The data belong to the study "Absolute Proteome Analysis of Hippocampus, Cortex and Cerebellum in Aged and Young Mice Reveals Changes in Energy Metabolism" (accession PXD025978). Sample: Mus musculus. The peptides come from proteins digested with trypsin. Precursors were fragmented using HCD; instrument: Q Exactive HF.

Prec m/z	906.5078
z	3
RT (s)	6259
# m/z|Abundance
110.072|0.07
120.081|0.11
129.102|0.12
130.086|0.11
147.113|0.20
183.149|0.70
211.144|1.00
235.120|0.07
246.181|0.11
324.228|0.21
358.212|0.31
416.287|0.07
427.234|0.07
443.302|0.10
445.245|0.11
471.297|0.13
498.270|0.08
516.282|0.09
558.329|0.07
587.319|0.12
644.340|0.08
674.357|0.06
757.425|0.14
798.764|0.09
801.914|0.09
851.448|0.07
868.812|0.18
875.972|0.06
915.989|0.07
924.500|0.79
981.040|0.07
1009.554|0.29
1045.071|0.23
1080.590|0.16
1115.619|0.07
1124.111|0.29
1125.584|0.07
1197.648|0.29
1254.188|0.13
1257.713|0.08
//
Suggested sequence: IPIFSAAGLPHNEIAAQICRQAGLVK
Posterior probability: 99%
Chemical formula: C122H201N35O33S; Theoretical neutral mass: 2716.4847 Da; Bonds covered: 15 of 25; Measured neutral mass: 2716.502 Da; Order not fixed by the main ion series: H11-E13, A15-A22, G23-L24
Peak assignments:
mz,ion
110.07,Imm-H
120.08,Imm-F
129.10,y1-H2O
130.09,y1-NH3
147.11,y1
183.15,a2
211.14,b2
235.12,internal PH
246.18,y2
324.23,b3
358.21,internal PIF
416.29,y4
443.30,a4
445.25,internal PIFS
471.30,b4
516.28,internal PIFSA
558.33,b5
587.32,internal PIFSAA
674.36,b13++
757.43,b8
798.76,y23+++
868.81,y25+++
875.97,y16++
915.99,y17-NH3++
924.50,y17++
981.04,y18++
1009.55,y19++
1045.07,y20++
1080.59,y21++
1124.11,y22++
1197.65,y23++
1254.19,y24++
1257.71,y12